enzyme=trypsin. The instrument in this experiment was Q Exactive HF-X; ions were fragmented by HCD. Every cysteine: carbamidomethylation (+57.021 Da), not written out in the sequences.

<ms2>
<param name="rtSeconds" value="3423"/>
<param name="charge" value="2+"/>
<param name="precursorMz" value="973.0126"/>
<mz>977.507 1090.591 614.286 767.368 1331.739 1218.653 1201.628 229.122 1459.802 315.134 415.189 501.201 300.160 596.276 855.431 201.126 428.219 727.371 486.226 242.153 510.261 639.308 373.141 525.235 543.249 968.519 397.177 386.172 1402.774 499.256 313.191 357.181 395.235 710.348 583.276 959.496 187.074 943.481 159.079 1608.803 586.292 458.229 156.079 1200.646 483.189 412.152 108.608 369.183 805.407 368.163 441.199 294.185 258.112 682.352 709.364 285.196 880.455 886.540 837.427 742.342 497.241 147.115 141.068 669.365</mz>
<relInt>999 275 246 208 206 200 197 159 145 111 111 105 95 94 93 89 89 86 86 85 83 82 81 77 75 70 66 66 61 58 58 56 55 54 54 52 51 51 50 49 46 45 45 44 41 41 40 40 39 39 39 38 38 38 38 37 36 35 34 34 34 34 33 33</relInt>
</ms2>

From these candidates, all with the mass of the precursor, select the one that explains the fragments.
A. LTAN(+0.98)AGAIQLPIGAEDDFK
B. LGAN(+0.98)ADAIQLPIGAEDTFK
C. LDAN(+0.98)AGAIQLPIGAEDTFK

C (LDAN(+0.98)AGAIQLPIGAEDTFK). In terms of matched b and y ions, the counts are 2 for A, 21 for B and 23 for C.

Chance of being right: 99%
Marked peaks: 147.115 y1; 159.079 internal DA-CO; 187.074 internal DA; 201.126 a2; 229.122 b2; 242.153 internal IQ; 258.112 internal AN(+0.98)A; 294.185 y2; 300.160 b3; 313.191 internal AIQ; 315.134 internal AN(+0.98)AG; 373.141 internal DAN(+0.98)A; 395.235 y3; 397.177 b4-H2O; 415.189 b4; 458.229 a5; 486.226 b5; 510.261 y4; 525.235 b6-H2O; 543.249 b6; 583.276 internal PIGAED; 586.292 a7; 596.276 b7-H2O; 614.286 b7; 639.308 y5; 709.364 b8-H2O; 710.348 y6; 727.371 b8; 767.368 y7; 837.427 b9-H2O; 855.431 b9; 880.455 y8; 959.496 y9-H2O; 968.519 b10; 977.507 y9; 1090.591 y10; 1200.646 y11-H2O; 1201.628 y11-NH3; 1218.653 y11; 1331.739 y12; 1402.774 y13; 1459.802 y14